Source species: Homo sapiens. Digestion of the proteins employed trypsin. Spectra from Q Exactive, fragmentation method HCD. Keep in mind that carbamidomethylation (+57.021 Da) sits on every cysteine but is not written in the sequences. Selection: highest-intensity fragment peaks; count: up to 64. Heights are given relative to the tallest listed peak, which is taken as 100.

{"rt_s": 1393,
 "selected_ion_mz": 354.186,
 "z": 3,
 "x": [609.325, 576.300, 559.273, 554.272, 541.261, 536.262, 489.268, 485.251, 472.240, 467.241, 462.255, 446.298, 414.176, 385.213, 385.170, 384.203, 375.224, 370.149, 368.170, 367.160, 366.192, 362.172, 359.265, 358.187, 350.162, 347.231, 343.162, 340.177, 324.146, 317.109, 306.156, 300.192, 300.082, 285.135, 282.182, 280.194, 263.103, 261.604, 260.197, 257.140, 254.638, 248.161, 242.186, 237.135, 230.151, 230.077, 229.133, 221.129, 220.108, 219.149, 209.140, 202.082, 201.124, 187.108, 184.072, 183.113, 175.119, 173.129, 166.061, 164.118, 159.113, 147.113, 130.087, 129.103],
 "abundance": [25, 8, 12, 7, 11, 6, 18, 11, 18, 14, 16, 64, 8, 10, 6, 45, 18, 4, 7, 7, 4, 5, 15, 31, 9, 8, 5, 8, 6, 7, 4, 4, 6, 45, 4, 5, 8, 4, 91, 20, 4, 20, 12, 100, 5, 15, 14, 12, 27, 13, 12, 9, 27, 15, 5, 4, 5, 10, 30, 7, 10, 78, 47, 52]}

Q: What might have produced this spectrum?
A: VHFTSNDLK, probability 99%

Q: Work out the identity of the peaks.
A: y(1) (147.113); y(2) (260.197); y(3) (375.224); y(4) (489.268); y(5) (576.300); b(2) (237.135); b(3) (384.203); b(4) (485.251); y(1)-H2O (129.103); y(1)-NH3 (130.087); y(2)-H2O (242.186); y(4)-NH3 (472.240); y(5)-NH3 (559.273); b(3)-H2O (366.192); b(4)-H2O (467.241); b(5)-H2O (554.272); a(2) (209.140); int(SN-H2O) (184.072); int(SN) (202.082); int(ND) (230.077); int(HF-CO) (257.140); int(HF) (285.135); int(SND) (317.109); int(NDL) (343.162)

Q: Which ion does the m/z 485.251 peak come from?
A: At m/z 485.251 the ion is b(4), which denotes the first 4 residues (VHFT), charge 1+.

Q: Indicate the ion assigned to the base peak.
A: That's b(2) at m/z 237.135, in other words the first 2 residues (VH), charge 1+.

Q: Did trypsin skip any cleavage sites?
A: No missed sites.

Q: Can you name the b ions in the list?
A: b2, b3 and b4.